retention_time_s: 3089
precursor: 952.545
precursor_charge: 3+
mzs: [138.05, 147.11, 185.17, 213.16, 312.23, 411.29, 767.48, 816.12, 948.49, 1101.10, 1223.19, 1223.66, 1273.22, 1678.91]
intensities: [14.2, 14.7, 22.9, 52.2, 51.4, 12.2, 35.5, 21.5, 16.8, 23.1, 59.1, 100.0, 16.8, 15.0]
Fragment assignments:
147.11 y1 +K
767.48 y7
1101.10 y22++
1223.19 y24++ +PF
213.16 b2 +VL
312.23 b3 +V
185.17 a2
Top hit: VLVVPFAVNAADALHSVQGSLPPILAEK
Match confidence: tentative
Neutral mass: 2854.613 Da

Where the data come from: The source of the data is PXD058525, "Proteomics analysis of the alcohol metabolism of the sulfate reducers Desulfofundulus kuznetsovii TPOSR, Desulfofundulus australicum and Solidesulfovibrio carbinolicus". Experimental condition: material: cells; genotype: wild type; treatment: electron donor: methanol; dose: 20 mM; medium: sulfate basal medium with cobalt and vitamin B12; time: mid-exponential phase. Protease for the digest: trypsin. Instrument: Orbitrap Exploris 480 (fragmentation by HCD).